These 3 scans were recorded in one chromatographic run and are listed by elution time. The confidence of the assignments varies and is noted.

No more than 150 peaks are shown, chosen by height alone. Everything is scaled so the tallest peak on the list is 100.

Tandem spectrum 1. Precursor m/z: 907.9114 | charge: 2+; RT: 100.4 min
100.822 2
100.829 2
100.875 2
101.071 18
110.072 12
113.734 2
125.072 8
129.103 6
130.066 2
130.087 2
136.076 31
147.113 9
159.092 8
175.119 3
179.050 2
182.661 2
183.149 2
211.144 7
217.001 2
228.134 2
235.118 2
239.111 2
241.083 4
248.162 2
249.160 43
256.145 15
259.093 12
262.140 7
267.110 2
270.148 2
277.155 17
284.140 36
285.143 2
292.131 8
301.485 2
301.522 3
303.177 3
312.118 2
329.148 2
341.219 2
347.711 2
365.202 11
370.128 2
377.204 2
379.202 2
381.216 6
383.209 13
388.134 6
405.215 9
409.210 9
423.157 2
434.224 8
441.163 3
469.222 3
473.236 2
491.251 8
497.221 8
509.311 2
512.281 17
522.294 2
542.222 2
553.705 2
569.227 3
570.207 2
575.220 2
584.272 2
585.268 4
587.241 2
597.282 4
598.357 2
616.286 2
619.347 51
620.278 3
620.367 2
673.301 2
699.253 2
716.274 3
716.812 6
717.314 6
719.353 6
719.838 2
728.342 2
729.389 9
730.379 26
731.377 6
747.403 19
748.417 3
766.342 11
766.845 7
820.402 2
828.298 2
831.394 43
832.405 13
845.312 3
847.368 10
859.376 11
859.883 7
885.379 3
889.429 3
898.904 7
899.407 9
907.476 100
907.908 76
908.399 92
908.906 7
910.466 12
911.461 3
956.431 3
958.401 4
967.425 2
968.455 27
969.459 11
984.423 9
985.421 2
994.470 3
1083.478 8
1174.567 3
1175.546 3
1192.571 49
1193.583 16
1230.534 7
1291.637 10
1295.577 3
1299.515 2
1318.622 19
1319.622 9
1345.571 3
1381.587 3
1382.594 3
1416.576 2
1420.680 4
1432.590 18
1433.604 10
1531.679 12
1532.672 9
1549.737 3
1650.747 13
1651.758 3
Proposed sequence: PWVSDFDHPHYMAGR
How sure: high
Modified residues: none; Formula: C83H111N23O22S; Residues the ladder does not order: P9-H10, A13-G14
Assigned peaks: 110.072 is imm(H) | 136.076 is imm(Y) | 159.092 is imm(W) | 175.119 is y1 | 256.145 is a2 | 284.140 is b2 | 285.143 is b2 iso1 | 303.177 is y3 | 365.202 is b3-H2O | 383.209 is b3 | 434.224 is y4 | 585.268 is b5 | 597.282 is y5 | 673.301 is y11^2 | 716.812 is y12^2 | 717.314 is y6-NH3 | 766.342 is y13^2 | 766.845 is y13^2 iso1 | 831.394 is y7 | 832.405 is y7 iso1 | 847.368 is b7 | 859.376 is y14^2 | 859.883 is y14^2 iso1 | 898.904 is precursor-H2O^2 | 899.407 is precursor-NH3^2 | 907.908 is precursor^2 | 956.431 is a8 | 968.455 is y8 | 969.459 is y8 iso1 | 984.423 is b8 | 985.421 is b8 iso1 | 1083.478 is y9 | 1230.534 is y10 | 1345.571 is y11 | 1381.587 is b11 | 1382.594 is b11 iso1 | 1432.590 is y12 | 1433.604 is y12 iso1 | 1531.679 is y13 | 1532.672 is y13 iso1

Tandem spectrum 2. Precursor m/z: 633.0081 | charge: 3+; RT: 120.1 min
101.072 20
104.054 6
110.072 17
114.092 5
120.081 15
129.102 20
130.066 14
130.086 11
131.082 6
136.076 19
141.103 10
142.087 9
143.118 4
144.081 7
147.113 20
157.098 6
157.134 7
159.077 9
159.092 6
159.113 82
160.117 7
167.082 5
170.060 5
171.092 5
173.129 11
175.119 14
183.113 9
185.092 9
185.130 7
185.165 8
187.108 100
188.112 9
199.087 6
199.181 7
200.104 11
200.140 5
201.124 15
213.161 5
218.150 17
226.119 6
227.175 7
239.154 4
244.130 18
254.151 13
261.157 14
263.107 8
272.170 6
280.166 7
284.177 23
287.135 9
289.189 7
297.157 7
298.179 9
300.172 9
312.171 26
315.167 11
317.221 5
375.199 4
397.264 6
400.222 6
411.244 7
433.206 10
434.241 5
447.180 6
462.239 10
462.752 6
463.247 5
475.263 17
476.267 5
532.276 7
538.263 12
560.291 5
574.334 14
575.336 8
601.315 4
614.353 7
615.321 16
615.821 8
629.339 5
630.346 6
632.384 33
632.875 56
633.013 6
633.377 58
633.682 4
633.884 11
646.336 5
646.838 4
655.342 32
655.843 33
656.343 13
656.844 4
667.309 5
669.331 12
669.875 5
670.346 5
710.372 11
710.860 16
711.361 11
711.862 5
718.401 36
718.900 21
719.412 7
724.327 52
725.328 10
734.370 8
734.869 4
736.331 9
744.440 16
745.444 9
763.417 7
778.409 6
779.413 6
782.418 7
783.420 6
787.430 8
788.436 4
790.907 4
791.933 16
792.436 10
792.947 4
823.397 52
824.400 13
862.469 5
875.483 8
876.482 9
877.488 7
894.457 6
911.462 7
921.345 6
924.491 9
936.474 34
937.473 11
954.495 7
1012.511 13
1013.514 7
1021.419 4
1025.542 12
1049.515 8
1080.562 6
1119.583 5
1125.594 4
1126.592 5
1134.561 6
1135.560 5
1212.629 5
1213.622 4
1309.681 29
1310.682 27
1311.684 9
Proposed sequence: AGK(+58.01)FPSLLTHNENLVAK
How sure: medium
Assigned peaks: 101.072 is a2 | 110.072 is imm(H) | 120.081 is imm(F) | 129.102 is y1-H2O | 130.086 is y1-NH3 | 147.113 is y1 | 159.113 is y3^2 | 200.140 is y2-H2O | 201.124 is y2-NH3 | 218.150 is y2 | 280.166 is int PSL-H2O | 297.157 is b3-H2O | 298.179 is int PSL | 315.167 is b3 | 317.221 is y3 | 434.241 is a4 | 462.239 is b4 | 462.752 is y8^2 | 463.247 is b4 iso1 | 633.013 is precursor^3 | 669.875 is y12^2 | 718.401 is y13^2 | 718.900 is y13^2 iso1 | 734.370 is b13^2 | 734.869 is b13^2 iso1 | 787.430 is y7 | 788.436 is y7 iso1 | 790.907 is b14^2 | 791.933 is y14^2 | 792.436 is y14^2 iso1 | 924.491 is y8 | 1025.542 is y9

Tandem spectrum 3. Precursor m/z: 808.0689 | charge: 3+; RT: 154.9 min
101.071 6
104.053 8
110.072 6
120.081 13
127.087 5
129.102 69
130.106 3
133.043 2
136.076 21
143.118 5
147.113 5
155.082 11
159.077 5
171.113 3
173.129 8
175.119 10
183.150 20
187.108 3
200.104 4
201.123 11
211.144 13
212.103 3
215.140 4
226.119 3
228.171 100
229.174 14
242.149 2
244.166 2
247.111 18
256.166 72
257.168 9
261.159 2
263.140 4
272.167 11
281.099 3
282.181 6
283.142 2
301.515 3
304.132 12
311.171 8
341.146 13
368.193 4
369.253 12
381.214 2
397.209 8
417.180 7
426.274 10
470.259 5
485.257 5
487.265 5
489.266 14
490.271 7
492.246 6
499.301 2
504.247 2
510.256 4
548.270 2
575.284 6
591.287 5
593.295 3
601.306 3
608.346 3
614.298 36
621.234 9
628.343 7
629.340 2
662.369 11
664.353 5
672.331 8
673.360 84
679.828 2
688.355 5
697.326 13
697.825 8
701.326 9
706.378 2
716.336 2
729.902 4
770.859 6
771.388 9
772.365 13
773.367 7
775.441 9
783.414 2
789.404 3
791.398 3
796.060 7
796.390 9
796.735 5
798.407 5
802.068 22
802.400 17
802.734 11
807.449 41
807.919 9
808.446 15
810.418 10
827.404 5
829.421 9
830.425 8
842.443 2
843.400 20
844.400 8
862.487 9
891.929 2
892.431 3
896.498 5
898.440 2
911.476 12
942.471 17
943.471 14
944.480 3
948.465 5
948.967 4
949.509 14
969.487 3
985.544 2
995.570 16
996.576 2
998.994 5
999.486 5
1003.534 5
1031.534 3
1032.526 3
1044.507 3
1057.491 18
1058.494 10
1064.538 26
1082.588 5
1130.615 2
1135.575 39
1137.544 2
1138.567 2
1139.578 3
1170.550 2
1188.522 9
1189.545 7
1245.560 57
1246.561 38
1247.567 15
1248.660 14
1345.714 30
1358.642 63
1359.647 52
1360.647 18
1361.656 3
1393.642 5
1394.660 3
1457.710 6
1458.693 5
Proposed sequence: QPSLTLELFPN(+0.98)HTDNLNPSQR
How sure: medium
Assigned peaks: 101.071 is a1 | 110.072 is imm(H) | 120.081 is imm(F) | 175.119 is y1 | 226.119 is b2 | 487.265 is y4 | 510.256 is b5-NH3 | 591.287 is y10^2 | 601.306 is y5 | 697.326 is y12^2 | 697.825 is y12^2 iso1 | 770.859 is y13^2 | 802.068 is precursor-H2O^3 | 802.400 is precursor-H2O^3 iso1 | 802.734 is precursor-H2O^3 iso2 | 810.418 is y7-H2O | 827.404 is y14^2 | 891.929 is y15^2 | 892.431 is y15^2 iso1 | 948.465 is y16^2 | 948.967 is y16^2 iso1 | 998.994 is y17^2 | 1044.507 is y9 | 1138.567 is y20-H2O^2 | 1393.642 is y12

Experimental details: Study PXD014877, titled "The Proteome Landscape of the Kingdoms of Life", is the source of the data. A survey of the proteomes of about 100 taxonomically diverse organisms from all kingdoms of life (bacteria, archaea, protists, fungi, plants, animals), measured with one standardized workflow using a microstructured chromatography column. Eukaryotic digests were split into 8 high-pH reversed-phase fractions, while prokaryotes were measured as single runs. The data are used to compare proteome composition across species and to train peptide property prediction. Sample conditions: organism: Gallus gallus; fraction: high-pH fraction 7. Digestion protease: trypsin. MS instrument: Q Exactive | fragmentation: HCD.